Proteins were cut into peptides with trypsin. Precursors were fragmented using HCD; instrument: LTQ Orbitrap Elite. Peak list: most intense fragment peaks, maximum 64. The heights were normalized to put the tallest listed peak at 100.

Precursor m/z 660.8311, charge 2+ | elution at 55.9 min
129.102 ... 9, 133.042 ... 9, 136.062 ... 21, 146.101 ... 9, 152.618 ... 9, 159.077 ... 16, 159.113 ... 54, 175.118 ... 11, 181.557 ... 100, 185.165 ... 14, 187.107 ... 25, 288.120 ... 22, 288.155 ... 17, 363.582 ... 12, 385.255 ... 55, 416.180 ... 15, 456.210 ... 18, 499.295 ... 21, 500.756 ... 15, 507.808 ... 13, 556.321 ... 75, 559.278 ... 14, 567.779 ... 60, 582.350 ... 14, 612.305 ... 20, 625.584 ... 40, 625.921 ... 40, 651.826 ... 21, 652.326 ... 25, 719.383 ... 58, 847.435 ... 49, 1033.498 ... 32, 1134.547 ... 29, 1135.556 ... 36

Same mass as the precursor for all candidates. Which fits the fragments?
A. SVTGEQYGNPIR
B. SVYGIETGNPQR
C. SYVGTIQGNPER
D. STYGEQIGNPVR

Option: A; peptide: SVTGEQYGNPIR. The b and y ion matches total 11 for A, 4 for B, 1 for C and 1 for D.

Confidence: 99%
Ions assigned: 159.077 (internal TG) | 159.113 (a2) | 175.118 (y1) | 187.107 (b2) | 288.120 (internal TGE) | 288.155 (b3) | 385.255 (y3) | 416.180 (internal TGEQ) | 456.210 (b5-H2O) | 499.295 (y4) | 556.321 (y5) | 567.779 (y10++) | 651.826 (parent-H2O++) | 652.326 (parent-NH3++) | 719.383 (y6) | 847.435 (y7) | 1033.498 (y9) | 1134.547 (y10) | 1135.556 (y10 13C)